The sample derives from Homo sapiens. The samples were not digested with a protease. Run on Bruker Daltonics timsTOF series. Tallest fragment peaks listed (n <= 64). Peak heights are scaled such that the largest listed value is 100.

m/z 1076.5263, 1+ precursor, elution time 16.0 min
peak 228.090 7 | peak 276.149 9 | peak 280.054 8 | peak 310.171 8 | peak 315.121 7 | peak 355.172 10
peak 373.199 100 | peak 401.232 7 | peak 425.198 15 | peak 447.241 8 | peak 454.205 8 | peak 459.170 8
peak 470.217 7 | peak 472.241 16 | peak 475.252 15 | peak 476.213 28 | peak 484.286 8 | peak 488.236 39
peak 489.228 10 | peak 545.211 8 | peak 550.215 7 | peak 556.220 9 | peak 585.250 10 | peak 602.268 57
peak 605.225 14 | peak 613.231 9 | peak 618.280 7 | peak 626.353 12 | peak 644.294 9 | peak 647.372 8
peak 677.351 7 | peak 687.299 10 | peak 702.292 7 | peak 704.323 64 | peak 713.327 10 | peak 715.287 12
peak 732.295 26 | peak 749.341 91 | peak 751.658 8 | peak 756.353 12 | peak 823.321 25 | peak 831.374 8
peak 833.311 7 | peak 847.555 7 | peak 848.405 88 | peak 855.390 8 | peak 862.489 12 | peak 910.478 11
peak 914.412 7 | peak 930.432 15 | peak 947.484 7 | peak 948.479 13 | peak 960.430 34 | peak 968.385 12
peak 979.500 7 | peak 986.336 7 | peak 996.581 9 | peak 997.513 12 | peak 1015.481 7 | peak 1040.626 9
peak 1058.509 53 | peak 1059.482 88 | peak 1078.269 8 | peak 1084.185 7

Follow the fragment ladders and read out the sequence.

Since the precursor at m/z 1076.5263 has charge 1+, its neutral mass is 1075.519 Da.

y ions: C-terminus first, starting mass water plus a proton (19.018):
y2 276.149: +257.131 = a gap, perhaps A + W, or E + K, or R + T
y3 373.199: +97.050 = P
y4 488.236: +115.037 = D
y5 602.268: +114.032 = N
y6 749.341: +147.073 = F
y7 848.405: +99.064 = V
y8 947.484: +99.079 = V
Remainder from the last y ion to MH+: 129.04 = E

b series from the N-terminal end, starting value H+ (1.007):
b? 475.252: +474.245 = residues left unassigned
b? 704.323: +229.071 = a gap, perhaps D + N
b? 930.432: +226.109 = a gap, perhaps E + P
From the last b ion to the whole peptide (MH+ - H2O): 128.08 = K

The complement of y 276.149 lies 129.05 from b 930.432: E

The peptide in the match is EVVFNDPEK, at 1075.519 Da by calculation.

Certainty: 0.99
Labelled peaks:
y(2)	276.149
y(3)	373.199
y(4)	488.236
y(5)	602.268
y(6)	749.341
y(7)	848.405
y(8)	947.484
b(4)	475.252
b(6)	704.323
b(8)	930.432
y(4)-H2O	470.217
y(5)-NH3	585.250
y(6)-NH3	732.295
y(7)-NH3	831.374
b(6)-NH3	687.299
p-H2O	1058.509
p-NH3	1059.482
int. VFND	476.213